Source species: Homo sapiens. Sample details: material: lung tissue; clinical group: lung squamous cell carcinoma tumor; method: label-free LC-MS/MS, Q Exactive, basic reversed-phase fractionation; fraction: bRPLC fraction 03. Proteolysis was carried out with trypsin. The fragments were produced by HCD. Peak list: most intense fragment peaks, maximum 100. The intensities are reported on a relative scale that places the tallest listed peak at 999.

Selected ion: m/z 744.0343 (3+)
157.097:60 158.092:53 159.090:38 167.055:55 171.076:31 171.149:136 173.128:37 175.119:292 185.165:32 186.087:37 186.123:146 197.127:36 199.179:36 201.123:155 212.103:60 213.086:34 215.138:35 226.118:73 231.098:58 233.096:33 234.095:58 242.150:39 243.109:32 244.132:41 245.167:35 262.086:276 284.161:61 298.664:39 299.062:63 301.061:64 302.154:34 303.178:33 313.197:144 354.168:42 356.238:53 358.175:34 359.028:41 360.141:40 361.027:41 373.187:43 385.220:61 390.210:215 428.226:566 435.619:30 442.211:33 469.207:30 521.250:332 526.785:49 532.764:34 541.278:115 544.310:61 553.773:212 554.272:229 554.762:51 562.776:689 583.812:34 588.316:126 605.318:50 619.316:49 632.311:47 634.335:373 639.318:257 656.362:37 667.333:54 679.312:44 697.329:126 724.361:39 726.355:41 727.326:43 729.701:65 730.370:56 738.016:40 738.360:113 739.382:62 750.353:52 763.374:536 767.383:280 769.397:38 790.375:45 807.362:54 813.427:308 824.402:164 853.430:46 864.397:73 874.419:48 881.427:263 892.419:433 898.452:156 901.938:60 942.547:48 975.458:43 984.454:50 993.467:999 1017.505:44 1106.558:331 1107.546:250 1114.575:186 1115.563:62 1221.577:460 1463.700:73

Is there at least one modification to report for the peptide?
Yes, the peptide bears carbamylation on the N-terminus.

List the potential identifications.
* (carb)-IRDPNQGGKDITEEIMSGAR, probability 99%

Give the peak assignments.
157.10 b1 | 158.09 y1-NH3 | 175.12 y1 | 186.09 int QG | 186.12 int GK | 197.13 int IT-H2O | 212.10 int PN | 213.09 int DP | 215.14 int IT | 231.10 int TE | 243.11 int NQ | 244.13 int KD | 303.18 y3 | 313.20 b2 | 358.18 int GGKD | 360.14 int TEE | 373.19 y4-NH3 | 390.21 y4 | 428.23 b3 | 521.25 y5 | 553.77 y10^2 | 554.27 y10^2 iso1 | 562.78 b10^2 | 619.32 b11^2 | 634.34 y6 | 639.32 b5 | 738.36 prec-NH3^3 | 739.38 a6 | 750.35 b6-NH3 | 763.37 y7 | 767.38 b6 | 790.38 b14-NH3^2 | 824.40 b7 | 853.43 a8 | 864.40 b8-NH3 | 874.42 y8-H2O | 881.43 b8 | 892.42 y8 | 901.94 y17^2 | 975.46 y9-H2O | 984.45 b18-NH3^2 | 993.47 y9 | 1106.56 y10 | 1221.58 y11 | 1463.70 y14

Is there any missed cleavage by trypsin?
The missed-cleavage count is 2, with no cut after R2 and K9.

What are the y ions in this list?
y1, y3, y4, y5, y6, y7, y8, y9, y10, y11, y14 and y17.